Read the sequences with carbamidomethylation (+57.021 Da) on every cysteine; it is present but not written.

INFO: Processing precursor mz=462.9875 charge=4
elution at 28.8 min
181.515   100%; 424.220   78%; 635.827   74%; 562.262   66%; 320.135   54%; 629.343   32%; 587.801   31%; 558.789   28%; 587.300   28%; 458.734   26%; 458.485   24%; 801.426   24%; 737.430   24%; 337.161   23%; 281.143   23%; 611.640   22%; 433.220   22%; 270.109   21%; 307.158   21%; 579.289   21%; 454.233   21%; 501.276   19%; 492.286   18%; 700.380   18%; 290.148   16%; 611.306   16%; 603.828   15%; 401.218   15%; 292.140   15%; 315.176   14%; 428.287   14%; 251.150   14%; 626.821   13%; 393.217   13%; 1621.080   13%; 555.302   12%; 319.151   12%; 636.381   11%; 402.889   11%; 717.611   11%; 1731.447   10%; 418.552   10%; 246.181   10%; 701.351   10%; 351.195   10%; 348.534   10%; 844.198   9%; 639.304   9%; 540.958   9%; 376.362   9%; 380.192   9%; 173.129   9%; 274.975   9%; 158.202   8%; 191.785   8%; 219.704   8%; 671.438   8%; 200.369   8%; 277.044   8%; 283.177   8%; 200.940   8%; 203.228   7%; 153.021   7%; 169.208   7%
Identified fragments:
246.181,y(2) +VK
393.217,y(3) +M(+15.99)
492.286,y(4) +V
629.343,y(5) +H
315.176,y(5)²⁺
700.380,y(6) +A
801.426,y(7) +T
401.218,y(7)²⁺
501.276,y(9)²⁺ +SL
558.789,y(10)²⁺ +D
587.300,y(11)²⁺ +G
635.827,y(12)²⁺ +P
424.220,y(12)³⁺
337.161,b(3) +QAH
579.289,b(5) +LE
290.148,b(5)²⁺
428.287,y(4)-CH4SO
283.177,y(5)-CH4SO²⁺
636.381,y(6)-CH4SO
737.430,y(7)-CH4SO
555.302,y(11)-CH4SO²⁺
603.828,y(12)-CH4SO²⁺
626.821,y(12)-H2O²⁺
319.151,b(3)-H2O
320.135,b(3)-NH3
433.220,b(4)-NH3
562.262,b(5)-NH3
281.143,b(5)-H2O²⁺
458.485,precursor-H2O⁴⁺
458.734,precursor-NH3⁴⁺
251.150,int. HL
270.109,int. PGD
380.192,int. HLE
587.801,y(11)²⁺+i
Possible identities:
1. QAHLEPGDSLTAHVM(+15.99)VK: near certain, 99%
PTMs: oxidation on M15 | Chemical formula: C79H129N23O26S | Theoretical neutral mass: 1847.9200 Da | Precursor mass error: +0.5 ppm | Share of listed intensity explained: 67% | Cleavages seen: 11 of 16

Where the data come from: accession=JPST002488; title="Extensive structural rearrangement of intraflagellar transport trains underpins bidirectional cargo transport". Source species: Chlamydomonas reinhardtii. Recorded for this sample: strain: CC-4422 (dhc1b-3, mt+); genotype: dhc1b-3 temperature-sensitive dynein-2 heavy chain mutant; material: cilia; treatment: 34 °C for 10 hours, in situ DSSO cross-linking; medium: Tris-acetate-phosphate (TAP); extract: DSSO cross-linked peptides, size exclusion chromatography fraction; fraction: SEC C4. Proteolytic enzyme: trypsin. Note that the instrument was Orbitrap Eclipse.